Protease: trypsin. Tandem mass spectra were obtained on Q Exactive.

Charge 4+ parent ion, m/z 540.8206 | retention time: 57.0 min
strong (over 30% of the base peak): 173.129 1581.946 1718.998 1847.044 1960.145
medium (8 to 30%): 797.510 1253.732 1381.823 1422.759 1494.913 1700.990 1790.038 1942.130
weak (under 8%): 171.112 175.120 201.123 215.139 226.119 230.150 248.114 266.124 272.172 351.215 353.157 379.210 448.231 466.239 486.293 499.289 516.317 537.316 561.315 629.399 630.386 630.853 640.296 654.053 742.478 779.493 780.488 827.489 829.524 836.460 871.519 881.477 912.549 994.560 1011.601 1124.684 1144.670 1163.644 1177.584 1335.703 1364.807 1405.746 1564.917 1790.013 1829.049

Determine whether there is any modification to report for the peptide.
No, none to report.

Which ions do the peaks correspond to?
175.12 = y1, 272.17 = y2, 797.51 = y6, 1011.60 = y8, 1124.68 = y9, 1253.73 = y10, 1381.82 = y11, 1494.91 = y12, 1581.95 = y13, 1719.00 = y14, 1790.04 = y15, 1847.04 = y16, 1960.15 = y17, 654.05 = y17 3+, 201.12 = b2, 780.49 = y6-NH3, 1364.81 = y11-NH3, 1564.92 = y13-NH3, 1700.99 = y14-H2O, 1829.05 = y16-H2O, 1942.13 = y17-H2O, 561.32 = b6-H2O, 173.13 = a2, 171.11 = int LG, 266.12 = int GAH, 353.16 = int GAHS, 379.21 = int LGAH

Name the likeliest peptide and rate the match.
SILGAHSIKELVDQLKRPR
Confidence: very strong
Also possible: none
Looks chimeric with: SLYDSLDNRLSIVK (3+, m/z 541.63): 829.52 = y7, 1144.67 = y10, 1177.58 = b10, 1422.76 = y12